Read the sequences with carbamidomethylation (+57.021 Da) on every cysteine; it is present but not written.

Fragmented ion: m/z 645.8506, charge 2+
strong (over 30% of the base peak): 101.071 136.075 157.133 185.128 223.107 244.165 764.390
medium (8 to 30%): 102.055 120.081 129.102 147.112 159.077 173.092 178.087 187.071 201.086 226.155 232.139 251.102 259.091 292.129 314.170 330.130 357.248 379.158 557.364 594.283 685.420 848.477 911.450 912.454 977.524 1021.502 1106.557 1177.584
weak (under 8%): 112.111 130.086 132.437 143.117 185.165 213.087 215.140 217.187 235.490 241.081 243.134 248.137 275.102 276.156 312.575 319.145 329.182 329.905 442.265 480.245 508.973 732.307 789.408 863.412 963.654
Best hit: IAEEYQSLLPK, probability 99%
PTMs: none; Formula: C59H95N13O19; Monoisotopic mass: 1289.6867 Da; Mass error: -0.1 ppm; From protein: 6-phosphogluconolactonase-like protein (DASC09_014760, A0AAV5QHJ4); Residues: 128-138; Neutral mass: 1289.687 Da
What each peak is: y2 at 244.165, b2 at 185.128, a2 at 157.133, Imm-Y at 136.075, Imm-Q at 101.071, int(AE) at 201.086, y1-H2O at 129.102, y7 at 848.477, y1 at 147.112, int(YQ) at 292.129, y8 at 977.524, y2-H2O at 226.155, int(YQS) at 379.158, y3 at 357.248, y5 at 557.364, int(EE) at 259.091, y6 at 685.420, int(AE-CO) at 173.092, Imm-E at 102.055, b3 at 314.170, y9 at 1106.557, int(AEE) at 330.130, y1-NH3 at 130.086, int(EE-H2O) at 241.081, int(QSL) at 329.182, int(QSLL) at 442.265

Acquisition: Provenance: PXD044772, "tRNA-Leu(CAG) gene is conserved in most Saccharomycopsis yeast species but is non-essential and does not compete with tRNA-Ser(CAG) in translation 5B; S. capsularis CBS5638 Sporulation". The material is from Saccharomycopsis capsularis. Sample conditions: strain: CBS5638; material: cells; treatment: sporulation; time: 24 days; medium: YM agar. Peptides were generated by digestion with trypsin. Mass spectrometer used: Q Exactive. The software merged each recognised isotope cluster into one peak at charge 1.